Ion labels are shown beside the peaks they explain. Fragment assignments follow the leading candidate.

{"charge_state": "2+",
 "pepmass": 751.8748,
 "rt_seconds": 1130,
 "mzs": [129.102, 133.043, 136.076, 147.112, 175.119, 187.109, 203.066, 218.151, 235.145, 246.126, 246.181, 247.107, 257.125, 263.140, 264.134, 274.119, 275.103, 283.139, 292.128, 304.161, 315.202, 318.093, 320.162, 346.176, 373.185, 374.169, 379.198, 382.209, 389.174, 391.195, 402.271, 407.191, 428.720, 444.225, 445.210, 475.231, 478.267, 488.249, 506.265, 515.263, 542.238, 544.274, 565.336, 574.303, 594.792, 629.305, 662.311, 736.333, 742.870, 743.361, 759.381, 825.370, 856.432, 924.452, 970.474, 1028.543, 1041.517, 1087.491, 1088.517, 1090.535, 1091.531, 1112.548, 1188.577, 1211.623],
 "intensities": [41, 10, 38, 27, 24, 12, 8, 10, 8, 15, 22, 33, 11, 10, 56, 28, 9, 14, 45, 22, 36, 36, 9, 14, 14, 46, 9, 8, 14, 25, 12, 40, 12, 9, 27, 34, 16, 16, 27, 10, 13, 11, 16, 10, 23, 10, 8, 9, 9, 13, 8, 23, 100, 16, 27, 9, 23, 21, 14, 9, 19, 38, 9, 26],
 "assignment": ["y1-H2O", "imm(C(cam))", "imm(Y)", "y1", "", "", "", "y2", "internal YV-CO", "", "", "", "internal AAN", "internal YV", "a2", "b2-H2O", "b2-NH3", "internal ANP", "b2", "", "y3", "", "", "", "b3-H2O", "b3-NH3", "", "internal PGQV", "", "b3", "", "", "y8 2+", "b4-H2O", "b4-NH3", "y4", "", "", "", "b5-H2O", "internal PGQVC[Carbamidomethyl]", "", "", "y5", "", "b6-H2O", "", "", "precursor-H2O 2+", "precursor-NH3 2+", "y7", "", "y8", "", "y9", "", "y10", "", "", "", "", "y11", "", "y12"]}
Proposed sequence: QYVAANPGQVC[Carbamidomethyl]PAK
ID confidence: 99%
Other possibilities: n/a
Modified residues: carbamidomethylation on C11; Formula: C65H103N19O20S; Calculated monoisotopic mass: 1501.7347 Da; Share of listed intensity explained: 61%; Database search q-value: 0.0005; Cleavage: one end was not made by the enzyme; Stretches of unproven order: Q1-Y2, G8-Q9

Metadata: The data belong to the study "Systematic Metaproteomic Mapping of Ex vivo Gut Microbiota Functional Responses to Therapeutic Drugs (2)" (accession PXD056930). The sample: organism: human gut metagenome; material: feces (ex vivo cultured gut microbiota). Enzymatic digestion was performed using trypsin. MS instrument: Orbitrap Exploris 480 | fragmentation: HCD.